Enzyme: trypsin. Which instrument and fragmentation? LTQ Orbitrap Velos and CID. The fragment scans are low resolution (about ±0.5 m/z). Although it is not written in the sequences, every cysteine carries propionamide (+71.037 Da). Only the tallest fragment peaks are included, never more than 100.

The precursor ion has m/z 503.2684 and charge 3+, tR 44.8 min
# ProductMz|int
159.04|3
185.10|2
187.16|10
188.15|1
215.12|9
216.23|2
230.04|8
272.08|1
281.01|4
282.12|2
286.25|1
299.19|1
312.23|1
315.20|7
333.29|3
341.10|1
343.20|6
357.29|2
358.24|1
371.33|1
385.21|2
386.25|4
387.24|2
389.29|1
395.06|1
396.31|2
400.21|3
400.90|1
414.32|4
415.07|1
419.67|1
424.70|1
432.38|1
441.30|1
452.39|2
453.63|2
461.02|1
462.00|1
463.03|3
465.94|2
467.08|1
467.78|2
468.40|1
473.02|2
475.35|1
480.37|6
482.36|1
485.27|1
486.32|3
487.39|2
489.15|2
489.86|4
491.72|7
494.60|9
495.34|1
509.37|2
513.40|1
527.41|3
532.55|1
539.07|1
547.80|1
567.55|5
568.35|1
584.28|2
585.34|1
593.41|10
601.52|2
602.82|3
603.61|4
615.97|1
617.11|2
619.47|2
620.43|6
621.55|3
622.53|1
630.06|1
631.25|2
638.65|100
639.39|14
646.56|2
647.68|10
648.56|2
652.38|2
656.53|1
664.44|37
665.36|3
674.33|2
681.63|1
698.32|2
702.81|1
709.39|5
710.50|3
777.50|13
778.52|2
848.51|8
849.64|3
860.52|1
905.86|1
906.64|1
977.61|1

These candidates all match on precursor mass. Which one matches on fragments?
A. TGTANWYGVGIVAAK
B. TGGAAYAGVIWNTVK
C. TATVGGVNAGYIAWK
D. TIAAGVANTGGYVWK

Answer: D
Series b and y, matched ions: 4 for A, 7 for B, 5 for C and 15 for D.

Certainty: 0.99
Matched peaks: immonium W 159.04 | a2+ 187.16 | b2+ 215.12 | y2-H2O+ 315.20 | y2+ 333.29 | b4+ 357.29 | b9++ 400.21 | y8++ 463.03 | y13-H2O++ 638.65 | y13++ 647.68 | y6+ 709.39 | y6+ iso1 710.50